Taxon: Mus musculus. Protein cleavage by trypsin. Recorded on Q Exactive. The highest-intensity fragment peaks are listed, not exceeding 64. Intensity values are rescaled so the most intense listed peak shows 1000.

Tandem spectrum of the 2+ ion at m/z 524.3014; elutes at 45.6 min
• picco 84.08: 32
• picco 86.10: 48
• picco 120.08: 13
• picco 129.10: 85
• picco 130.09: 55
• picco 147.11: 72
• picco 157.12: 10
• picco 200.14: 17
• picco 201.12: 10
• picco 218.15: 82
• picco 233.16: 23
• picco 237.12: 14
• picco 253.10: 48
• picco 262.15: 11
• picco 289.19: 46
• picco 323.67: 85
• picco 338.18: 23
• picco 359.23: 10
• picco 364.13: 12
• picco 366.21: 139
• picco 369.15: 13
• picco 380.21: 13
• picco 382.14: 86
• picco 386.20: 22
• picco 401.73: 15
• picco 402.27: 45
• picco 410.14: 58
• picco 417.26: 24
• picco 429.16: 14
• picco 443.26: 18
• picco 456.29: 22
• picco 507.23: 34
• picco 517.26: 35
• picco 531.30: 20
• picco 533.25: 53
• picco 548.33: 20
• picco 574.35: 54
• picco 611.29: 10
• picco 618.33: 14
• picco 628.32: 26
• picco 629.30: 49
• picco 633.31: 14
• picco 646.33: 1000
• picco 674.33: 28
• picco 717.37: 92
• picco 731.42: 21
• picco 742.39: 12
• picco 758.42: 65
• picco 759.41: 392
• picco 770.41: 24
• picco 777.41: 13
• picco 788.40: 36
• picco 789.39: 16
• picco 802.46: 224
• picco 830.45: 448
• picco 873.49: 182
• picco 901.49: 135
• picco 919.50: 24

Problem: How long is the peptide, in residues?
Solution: Length: 9 residues.

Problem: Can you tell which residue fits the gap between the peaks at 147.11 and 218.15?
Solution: The observed gap, 71.04, agrees with the residue mass of alanine (A), 71.04.

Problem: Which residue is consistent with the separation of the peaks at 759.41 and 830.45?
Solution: A difference of 71.04 is observed; it matches alanine (A), residue mass 71.04.

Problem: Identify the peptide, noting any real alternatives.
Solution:
1) LFRNDIAAK - 99%

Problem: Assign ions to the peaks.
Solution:
86.10 immonium L/I
120.08 immonium F
129.10 y1-H2O+
130.09 y1-NH3+
147.11 y1+
200.14 y2-H2O+
201.12 y2-NH3+
218.15 y2+
233.16 a2+
289.19 y3+
323.67 b5++
380.21 b6++
402.27 y4+
417.26 b3+
531.30 b4+
533.25 int FRND
618.33 a5+
628.32 b5-H2O+
629.30 b5-NH3+
646.33 b5+
731.42 a6+
742.39 b6-NH3+
759.41 b6+
770.41 y7-NH3+
802.46 a7+
830.45 b7+
873.49 a8+
901.49 b8+

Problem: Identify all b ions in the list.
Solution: b3, b4, b5, b6, b7 and b8.

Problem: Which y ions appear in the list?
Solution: y1, y2, y3 and y4.

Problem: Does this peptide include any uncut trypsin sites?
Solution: n = 1; after R3.

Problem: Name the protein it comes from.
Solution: Myoglobin (Mb, P04247), residues 138 to 146; it is shared, with other genes numbering 1.